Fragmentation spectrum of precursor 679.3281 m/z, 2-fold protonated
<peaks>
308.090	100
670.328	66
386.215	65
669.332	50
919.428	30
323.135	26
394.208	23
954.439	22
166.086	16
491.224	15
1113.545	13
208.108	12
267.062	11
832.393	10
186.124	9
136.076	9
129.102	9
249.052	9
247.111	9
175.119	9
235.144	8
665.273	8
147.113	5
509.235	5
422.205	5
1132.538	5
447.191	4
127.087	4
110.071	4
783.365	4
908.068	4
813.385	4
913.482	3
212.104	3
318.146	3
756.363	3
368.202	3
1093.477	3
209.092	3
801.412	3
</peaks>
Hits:
1. QPNVSYPADPNR, firm
Mods: none
Formula: C58H88N18O20
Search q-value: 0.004
Source protein: Putative phosphatidylethanolamine-binding protein 1 (A0A4D5S1P6)
Residues: 75-86
Order not fixed by the main ion series: Q1-P2, N3-V4, P7-D9, P10-N11
What each peak is:
670.328 → precursor-H2O++
386.215 → y3
669.332 → y6
919.428 → y8
323.135 → b3-NH3
954.439 → b9-H2O
208.108 → b2-H2O
832.393 → y7
136.076 → imm Y
175.119 → y1
509.235 → b5-NH3
422.205 → b4-NH3
1132.538 → y10
447.191 → int. YPAD
212.104 → int. PN
368.202 → y3-H2O
209.092 → b2-NH3

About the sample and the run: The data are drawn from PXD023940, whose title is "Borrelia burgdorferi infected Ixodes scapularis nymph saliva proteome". Recorded for this sample: organism: Ixodes scapularis; material: saliva. The proteins underwent trypsin digestion. The instrument used was Q Exactive.